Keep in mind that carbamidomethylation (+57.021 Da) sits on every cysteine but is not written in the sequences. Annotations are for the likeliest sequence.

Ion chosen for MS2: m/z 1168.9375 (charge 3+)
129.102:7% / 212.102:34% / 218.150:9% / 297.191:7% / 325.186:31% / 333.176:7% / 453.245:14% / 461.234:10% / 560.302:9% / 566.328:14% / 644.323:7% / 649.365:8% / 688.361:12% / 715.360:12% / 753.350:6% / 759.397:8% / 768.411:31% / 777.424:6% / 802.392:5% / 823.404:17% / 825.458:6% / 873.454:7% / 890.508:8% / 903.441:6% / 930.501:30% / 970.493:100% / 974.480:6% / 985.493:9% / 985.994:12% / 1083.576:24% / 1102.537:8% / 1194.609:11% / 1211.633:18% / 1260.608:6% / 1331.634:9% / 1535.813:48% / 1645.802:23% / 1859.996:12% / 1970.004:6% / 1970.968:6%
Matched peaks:
- y(2) +AK, 218.150
- y(3) +D, 333.176
- y(4) +Q, 461.234
- y(5) +V, 560.302
- y(7) +GA, 688.361
- y(8) +A, 759.397
- y(10) +PN, 970.493
- y(11) +L, 1083.576
- y(12) +Q, 1211.633
- y(15) +PNI, 1535.813
- y(15)++, 768.411
- y(18) +PNL, 1859.996
- y(18)++, 930.501
- b(6), 644.323
- b(7) +A, 715.360
- b(8) +S, 802.392
- b(9) +T, 903.441
- b(10) +A, 974.480
- b(11) +Q, 1102.537
- b(13) +SA, 1260.608
- b(14) +A, 1331.634
- b(17) +SNL, 1645.802
- b(17)++, 823.404
- b(20)++ +PNL, 985.493
- y(1)-H2O, 129.102
- y(12)-NH3, 1194.609
- b(3)-H2O, 297.191
- int(PN), 212.102
- int(NLP), 325.186
- int(PNIQ), 453.245
- int(PNIQL), 566.328
- int(PNLPNI), 649.365
- b(20)++ M+1, 985.994
Best candidate: SKVEEAASTAQSAASNLPNLPNIQLPNAGAVQDAK 99%
Mods: none | Chemical formula: C148H246N44O54 | Calculated mass: 3503.7856 Da | Explained intensity: 93% | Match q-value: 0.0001 | Protein match: Uncharacterized protein (AXG93_684s1370, A0A176W709) | Location: 97-131 | Taxon: Marchantia polymorpha | Observed mass: 3503.791 Da | Order not shown by the fragments: S1-A6, S12-A13, S15-L17, P18-L20, P21-I23, P26-N27, G29-A30, A34-K35

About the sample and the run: Origin (species): Marchantia polymorpha. Experimental condition: run type: fraction series; material: thallus with rhizoids; pooled conditions: Tak-1, Tak-2, Mpfer-1, Mpmri-1; extract: strong cation exchange fractionation; fraction: SCX fraction 7. Peptides were generated by digestion with trypsin. Fragmentation: HCD; instrument: Q Exactive Plus.